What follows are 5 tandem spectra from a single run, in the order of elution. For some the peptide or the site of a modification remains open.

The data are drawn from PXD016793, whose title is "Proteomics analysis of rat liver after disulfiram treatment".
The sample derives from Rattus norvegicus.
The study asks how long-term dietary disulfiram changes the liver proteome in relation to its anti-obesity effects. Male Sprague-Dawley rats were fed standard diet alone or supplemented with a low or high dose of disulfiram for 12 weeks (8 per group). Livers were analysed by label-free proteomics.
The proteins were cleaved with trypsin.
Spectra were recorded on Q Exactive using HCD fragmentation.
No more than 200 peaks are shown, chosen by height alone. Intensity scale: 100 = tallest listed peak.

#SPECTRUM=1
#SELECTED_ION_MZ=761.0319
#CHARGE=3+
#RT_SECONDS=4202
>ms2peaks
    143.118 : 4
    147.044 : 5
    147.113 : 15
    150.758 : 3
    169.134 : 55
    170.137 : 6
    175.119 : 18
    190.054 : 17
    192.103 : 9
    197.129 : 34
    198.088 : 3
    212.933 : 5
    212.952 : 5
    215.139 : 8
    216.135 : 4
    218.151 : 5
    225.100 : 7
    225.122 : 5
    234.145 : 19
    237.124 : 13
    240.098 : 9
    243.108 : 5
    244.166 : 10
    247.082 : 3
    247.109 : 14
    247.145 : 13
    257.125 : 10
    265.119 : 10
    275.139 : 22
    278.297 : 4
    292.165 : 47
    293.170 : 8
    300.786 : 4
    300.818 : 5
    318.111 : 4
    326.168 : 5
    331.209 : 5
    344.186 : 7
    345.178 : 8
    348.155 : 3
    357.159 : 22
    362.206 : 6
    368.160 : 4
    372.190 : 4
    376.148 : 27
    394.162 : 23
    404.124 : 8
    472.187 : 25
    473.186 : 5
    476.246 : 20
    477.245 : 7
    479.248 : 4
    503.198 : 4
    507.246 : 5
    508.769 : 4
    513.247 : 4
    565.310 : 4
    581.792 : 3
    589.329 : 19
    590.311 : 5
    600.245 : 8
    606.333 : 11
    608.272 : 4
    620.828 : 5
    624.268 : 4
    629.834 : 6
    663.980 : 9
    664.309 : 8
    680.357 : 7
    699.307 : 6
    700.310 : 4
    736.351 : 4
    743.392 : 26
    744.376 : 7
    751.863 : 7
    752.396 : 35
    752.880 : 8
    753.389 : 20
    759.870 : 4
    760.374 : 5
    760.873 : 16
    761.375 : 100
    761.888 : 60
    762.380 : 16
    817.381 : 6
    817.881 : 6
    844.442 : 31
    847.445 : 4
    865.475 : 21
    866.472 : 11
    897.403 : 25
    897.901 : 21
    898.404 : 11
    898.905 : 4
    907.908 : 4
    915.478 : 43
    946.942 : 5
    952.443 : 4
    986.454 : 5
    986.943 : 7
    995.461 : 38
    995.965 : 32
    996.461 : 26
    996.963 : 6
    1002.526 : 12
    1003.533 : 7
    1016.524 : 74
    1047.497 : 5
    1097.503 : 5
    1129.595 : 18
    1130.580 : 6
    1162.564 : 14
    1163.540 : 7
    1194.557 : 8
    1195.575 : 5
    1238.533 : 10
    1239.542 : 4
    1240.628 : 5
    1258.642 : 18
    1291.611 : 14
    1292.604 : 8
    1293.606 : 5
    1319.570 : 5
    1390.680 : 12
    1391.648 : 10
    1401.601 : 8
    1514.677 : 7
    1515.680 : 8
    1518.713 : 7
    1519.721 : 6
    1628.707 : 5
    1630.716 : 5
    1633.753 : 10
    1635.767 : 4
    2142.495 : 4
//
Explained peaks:
292.17: b(2)
995.46: y(16)^2
752.40: y(6)
995.97: y(16)^2 isotope
996.46: y(16)^2 2nd isotope
897.40: y(14)^2
472.19: PVC(+57.02)N(+0.98) internal
275.14: b(2)-NH3
357.16: PVC(+57.02) internal
897.90: y(14)^2 isotope
865.48: y(7)
476.25: y(4)
234.15: y(2)
589.33: y(5)
147.11: y(1)
1291.61: y(10)
1162.56: y(9)
1002.53: y(8)
1390.68: y(11)
898.40: y(14)^2 2nd isotope
866.47: y(7) isotope
1633.75: y(13)
663.98: y(16)^3
404.12: C(+57.02)N(+0.98)Q internal
293.17: b(2) isotope
345.18: y(3)-NH3
664.31: y(16)^3 isotope
600.25: PVC(+57.02)N(+0.98)Q internal
1292.60: y(10) isotope
1003.53: y(8) isotope
986.94: y(16)-NH3^2
477.25: y(4) isotope
996.96: y(16)^2 3rd isotope
817.38: y(13)^2
362.21: y(3)
817.88: y(13)^2 isotope
1293.61: y(10) 2nd isotope
986.45: y(16)-H2O^2
946.94: y(15)^2
473.19: PVC(+57.02)N(+0.98) internal isotope
216.14: y(2)-H2O
898.91: y(14)^2 3rd isotope
372.19: b(3)-NH3
581.79: y(9)^2
Sequences that fit:
#1 YKPVC(+57.02)N(+0.98)QVEC(+57.02)HLYLNQSK, 0.70
#2 YKPVC(+57.02)NQ(+0.98)VEC(+57.02)HLYLNQSK, 0.25
Too few site-determining ions to place the modification firmly.

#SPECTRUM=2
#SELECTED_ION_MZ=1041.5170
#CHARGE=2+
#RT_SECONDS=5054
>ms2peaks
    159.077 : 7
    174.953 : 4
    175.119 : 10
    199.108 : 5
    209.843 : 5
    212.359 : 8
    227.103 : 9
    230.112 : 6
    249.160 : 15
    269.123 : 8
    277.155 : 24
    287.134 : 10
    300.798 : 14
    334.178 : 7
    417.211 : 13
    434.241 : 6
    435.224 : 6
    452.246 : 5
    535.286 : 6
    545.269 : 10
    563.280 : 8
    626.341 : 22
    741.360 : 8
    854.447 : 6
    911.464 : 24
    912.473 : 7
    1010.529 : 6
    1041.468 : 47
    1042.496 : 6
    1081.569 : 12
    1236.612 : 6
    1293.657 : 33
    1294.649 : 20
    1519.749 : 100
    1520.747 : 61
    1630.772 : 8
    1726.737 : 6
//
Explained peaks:
1519.75: y(14)
1520.75: y(14) isotope
1293.66: y(12)
277.16: b(2)
911.46: y(8)
626.34: y(5)
1294.65: y(12) isotope
249.16: a(2)
417.21: b(4)-H2O
1081.57: y(10)
287.13: GTQ internal
545.27: b(5)-H2O
175.12: y(1)
227.10: PE internal
269.12: GTQ-H2O internal
563.28: b(5)
1630.77: y(15)-NH3
741.36: y(6)
334.18: b(3)
912.47: y(8) isotope
159.08: GT internal
435.22: b(4)
535.29: a(5)
854.45: y(7)
230.11: TQ internal
1010.53: y(9)
199.11: PE-CO internal
Sequences that fit:
#1 YLGTQPEPDAVGLDSGH(+57.02)IR, 0.70

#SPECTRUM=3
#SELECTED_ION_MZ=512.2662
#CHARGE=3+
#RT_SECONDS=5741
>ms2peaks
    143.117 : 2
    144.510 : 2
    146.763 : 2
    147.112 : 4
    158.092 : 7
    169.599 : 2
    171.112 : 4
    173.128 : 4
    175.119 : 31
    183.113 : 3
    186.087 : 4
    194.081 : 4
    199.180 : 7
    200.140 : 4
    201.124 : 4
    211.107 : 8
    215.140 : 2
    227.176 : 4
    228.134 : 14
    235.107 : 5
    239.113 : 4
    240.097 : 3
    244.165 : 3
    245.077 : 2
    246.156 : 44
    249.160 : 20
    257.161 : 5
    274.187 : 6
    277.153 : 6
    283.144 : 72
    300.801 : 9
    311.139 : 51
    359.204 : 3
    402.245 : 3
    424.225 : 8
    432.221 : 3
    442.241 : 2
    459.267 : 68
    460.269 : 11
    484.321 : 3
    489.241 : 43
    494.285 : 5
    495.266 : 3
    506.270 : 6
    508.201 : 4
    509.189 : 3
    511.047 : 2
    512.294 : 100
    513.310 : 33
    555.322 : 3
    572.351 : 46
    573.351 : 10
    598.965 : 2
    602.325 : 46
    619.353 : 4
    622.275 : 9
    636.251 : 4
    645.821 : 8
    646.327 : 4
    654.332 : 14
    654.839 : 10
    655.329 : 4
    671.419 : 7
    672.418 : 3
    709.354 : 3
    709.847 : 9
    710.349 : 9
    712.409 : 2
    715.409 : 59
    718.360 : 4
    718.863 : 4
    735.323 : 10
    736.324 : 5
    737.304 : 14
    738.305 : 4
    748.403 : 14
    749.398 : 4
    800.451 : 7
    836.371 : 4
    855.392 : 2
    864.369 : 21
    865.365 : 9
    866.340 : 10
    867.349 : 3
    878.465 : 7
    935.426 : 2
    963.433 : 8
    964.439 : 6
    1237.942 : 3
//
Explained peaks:
459.27: y(4)
572.35: y(5)
175.12: y(1)
864.37: b(7)
228.13: b(2)
654.33: y(11)^2
460.27: y(4) isotope
654.84: y(11)^2 isotope
573.35: y(5) isotope
735.32: b(6)
865.37: b(7) isotope
710.35: y(12)-NH3^2 isotope
709.85: y(12)-NH3^2
211.11: b(2)-NH3
963.43: b(8)
645.82: y(11)-NH3^2
671.42: y(6)
158.09: y(1)-NH3
964.44: b(8) isotope
274.19: y(2)
257.16: y(2)-NH3
736.32: b(6) isotope
508.20: QE(+21.98)ID internal
718.36: y(12)^2
200.14: a(2)
836.37: a(7)
646.33: y(11)-NH3^2 isotope
718.86: y(12)^2 isotope
555.32: y(5)-NH3
709.35: y(12)-H2O^2
672.42: y(6) isotope
402.25: y(3)
442.24: y(4)-NH3
Sequences that fit:
#1 VQQEIDEVIGQVR with a sodium ion in place of a proton (+21.982 Da) (unlocalised), 0.90

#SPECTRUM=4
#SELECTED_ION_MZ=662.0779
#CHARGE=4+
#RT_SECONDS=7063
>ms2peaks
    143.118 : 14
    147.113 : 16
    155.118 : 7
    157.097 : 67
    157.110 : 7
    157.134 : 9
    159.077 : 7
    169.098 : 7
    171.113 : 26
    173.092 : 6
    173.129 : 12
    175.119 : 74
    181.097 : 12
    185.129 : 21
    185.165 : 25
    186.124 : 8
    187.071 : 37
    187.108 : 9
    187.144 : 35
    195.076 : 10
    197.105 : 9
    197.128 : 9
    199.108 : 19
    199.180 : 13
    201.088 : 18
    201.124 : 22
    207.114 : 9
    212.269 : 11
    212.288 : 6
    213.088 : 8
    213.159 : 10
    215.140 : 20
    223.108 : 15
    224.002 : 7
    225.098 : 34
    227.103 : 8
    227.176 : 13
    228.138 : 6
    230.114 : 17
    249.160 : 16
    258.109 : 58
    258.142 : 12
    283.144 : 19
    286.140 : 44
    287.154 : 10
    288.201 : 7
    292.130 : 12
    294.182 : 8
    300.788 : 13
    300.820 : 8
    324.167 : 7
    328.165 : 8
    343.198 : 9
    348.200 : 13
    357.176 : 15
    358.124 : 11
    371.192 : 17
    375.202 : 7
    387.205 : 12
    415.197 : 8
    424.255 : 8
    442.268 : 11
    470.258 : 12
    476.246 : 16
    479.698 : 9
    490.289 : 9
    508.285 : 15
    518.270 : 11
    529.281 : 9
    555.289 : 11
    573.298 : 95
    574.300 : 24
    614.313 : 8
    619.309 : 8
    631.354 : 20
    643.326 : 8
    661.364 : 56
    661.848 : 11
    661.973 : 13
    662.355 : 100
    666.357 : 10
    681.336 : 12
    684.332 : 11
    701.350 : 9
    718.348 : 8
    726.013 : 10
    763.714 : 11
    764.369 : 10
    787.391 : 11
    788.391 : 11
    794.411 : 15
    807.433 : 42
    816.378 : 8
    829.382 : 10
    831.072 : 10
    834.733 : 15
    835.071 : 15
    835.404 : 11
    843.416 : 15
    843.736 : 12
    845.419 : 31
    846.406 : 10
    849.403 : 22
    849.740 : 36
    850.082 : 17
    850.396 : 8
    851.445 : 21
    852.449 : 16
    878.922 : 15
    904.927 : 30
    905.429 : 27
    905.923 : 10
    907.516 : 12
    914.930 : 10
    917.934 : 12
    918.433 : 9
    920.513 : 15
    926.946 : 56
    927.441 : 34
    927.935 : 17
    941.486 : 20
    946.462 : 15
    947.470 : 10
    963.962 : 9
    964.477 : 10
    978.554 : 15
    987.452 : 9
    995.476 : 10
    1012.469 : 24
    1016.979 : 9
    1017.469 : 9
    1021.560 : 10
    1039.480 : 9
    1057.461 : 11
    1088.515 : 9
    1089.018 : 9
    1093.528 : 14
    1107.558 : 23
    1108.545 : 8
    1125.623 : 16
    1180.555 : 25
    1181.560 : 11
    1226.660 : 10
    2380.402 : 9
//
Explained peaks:
573.30: y(5)
175.12: y(1)
157.10: b(2)
258.11: GEA internal
926.95: y(17)^2
286.14: b(3)
849.74: y(24)^3 isotope
927.44: y(17)^2 isotope
845.42: y(8)
1180.56: y(11)
574.30: y(5) isotope
849.40: y(24)^3
371.19: GEAL internal
850.08: y(24)^3 2nd isotope
230.11: y(4)-NH3^2
927.94: y(17)^2 2nd isotope
476.25: y(4)
946.46: y(9)
357.18: b(4)
1093.53: y(10)
470.26: b(5)
258.14: a(3)
917.93: y(17)-H2O^2
684.33: y(6)-NH3
1057.46: b(10)
442.27: a(5)
763.71: y(21)^3
788.39: y(7)
1181.56: y(11) isotope
555.29: y(5)-H2O
787.39: y(22)^3
947.47: y(9) isotope
726.01: y(20)^3
287.15: y(5)^2
995.48: y(18)^2
918.43: y(17)-H2O^2 isotope
1088.52: y(20)^2
1089.02: y(20)^2 isotope
701.35: y(6)
963.96: b(19)-H2O^2
324.17: VSH internal
375.20: y(3)
157.11: y(1)-H2O
Sequences that fit:
#1 VGEALVSHPEVPVISFTGSQPTAER and a calcium ion in place of two protons (+37.947 Da), position not fixed by the fragments, 0.90

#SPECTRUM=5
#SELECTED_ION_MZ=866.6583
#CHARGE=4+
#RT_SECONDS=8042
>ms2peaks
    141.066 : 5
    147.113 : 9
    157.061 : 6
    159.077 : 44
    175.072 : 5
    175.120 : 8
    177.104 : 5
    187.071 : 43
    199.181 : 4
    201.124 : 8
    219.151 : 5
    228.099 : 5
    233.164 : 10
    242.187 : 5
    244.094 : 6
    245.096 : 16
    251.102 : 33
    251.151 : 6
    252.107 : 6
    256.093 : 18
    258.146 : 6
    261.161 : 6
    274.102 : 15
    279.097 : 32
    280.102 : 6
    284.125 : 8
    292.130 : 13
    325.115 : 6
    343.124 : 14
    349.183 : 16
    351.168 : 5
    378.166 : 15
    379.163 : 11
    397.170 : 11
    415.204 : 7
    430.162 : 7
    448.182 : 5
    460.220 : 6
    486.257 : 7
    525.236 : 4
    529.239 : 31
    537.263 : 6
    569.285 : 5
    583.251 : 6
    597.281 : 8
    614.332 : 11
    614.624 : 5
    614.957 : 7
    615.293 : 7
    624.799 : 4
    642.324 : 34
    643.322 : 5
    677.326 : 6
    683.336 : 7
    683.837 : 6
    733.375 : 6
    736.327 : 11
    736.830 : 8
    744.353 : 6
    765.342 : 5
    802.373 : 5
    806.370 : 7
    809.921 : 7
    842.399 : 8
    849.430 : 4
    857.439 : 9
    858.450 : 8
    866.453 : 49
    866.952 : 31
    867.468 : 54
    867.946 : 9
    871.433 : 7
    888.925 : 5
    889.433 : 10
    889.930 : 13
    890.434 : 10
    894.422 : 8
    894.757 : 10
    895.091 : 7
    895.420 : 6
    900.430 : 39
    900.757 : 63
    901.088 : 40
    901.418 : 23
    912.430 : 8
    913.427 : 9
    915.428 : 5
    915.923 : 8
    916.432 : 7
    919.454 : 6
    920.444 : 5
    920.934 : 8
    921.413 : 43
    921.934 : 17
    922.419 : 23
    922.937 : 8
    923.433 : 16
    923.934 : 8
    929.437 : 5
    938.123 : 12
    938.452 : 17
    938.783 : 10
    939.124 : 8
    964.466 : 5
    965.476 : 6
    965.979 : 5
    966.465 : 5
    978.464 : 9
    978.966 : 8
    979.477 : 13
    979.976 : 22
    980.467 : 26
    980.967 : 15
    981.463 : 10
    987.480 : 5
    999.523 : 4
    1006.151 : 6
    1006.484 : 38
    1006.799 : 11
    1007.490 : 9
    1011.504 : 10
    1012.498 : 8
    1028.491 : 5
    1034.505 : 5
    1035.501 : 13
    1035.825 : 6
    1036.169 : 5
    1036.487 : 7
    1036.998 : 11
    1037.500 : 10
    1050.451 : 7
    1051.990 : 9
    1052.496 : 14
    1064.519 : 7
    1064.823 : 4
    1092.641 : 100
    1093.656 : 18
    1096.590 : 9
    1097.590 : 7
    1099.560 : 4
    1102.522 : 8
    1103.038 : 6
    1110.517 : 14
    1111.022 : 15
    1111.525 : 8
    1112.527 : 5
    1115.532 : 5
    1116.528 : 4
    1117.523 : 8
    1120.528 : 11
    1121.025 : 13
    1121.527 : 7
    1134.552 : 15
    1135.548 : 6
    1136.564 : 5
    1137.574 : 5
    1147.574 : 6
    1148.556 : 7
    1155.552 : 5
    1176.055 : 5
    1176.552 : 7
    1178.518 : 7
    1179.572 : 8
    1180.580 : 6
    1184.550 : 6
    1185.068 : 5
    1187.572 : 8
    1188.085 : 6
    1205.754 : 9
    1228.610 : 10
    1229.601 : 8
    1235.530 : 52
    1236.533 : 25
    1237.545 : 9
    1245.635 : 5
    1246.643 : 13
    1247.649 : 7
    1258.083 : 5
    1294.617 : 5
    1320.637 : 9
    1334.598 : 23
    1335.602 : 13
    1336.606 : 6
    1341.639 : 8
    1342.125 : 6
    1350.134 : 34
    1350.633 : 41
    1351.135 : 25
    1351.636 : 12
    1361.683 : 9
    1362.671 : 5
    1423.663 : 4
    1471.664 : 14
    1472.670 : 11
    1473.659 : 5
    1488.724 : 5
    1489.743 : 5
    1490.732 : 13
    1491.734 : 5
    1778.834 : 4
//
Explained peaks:
900.76: y(23)^3 isotope
1235.53: y(10)
159.08: a(2)
921.41: y(7)
187.07: b(2)
1350.63: y(23)^2 isotope
901.09: y(23)^3 2nd isotope
900.43: y(23)^3
1350.13: y(23)^2
1351.14: y(23)^2 2nd isotope
1236.53: y(10) isotope
901.42: y(23)^3 3rd isotope
922.42: y(7) isotope
1334.60: y(11)
256.09: b(3)-H2O
938.45: y(24)^3 isotope
349.18: y(3)
1134.55: b(22)-H2O^2
274.10: b(3)
1471.66: y(12)
343.12: b(4)-H2O
1052.50: y(18)^2 isotope
1335.60: y(11) isotope
1121.03: y(19)^2 isotope
292.13: SGF internal
938.12: y(24)^3
1351.64: y(23)^2 3rd isotope
1120.53: y(19)^2
736.33: y(12)^2
379.16: SSGF internal
1472.67: y(12) isotope
938.78: y(24)^3 2nd isotope
978.46: y(17)^2
1051.99: y(18)^2
1320.64: b(25)^2
1237.55: y(10) 2nd isotope
736.83: y(12)^2 isotope
1341.64: y(23)-NH3^2
175.12: y(1)
978.97: y(17)^2 isotope
939.12: y(24)^3 3rd isotope
597.28: PSFQH internal
284.13: y(4)^2
1178.52: y(9)
1050.45: y(8)
1176.55: y(20)-NH3^2 isotope
1121.53: y(19)^2 2nd isotope
430.16: b(5)-H2O
460.22: PSFQ internal
1006.15: y(26)^3
1184.55: y(20)^2
1336.61: y(11) 2nd isotope
966.47: b(27)^3
1176.06: y(20)-NH3^2
765.34: b(8)
1258.08: y(21)^2
Sequences that fit:
#1 DASSSGFLPSFQHFATQAIHVGQEPEQW(+31.99)SSR, 0.85
Intensity explained: 39%; Cleavages seen: 20 of 30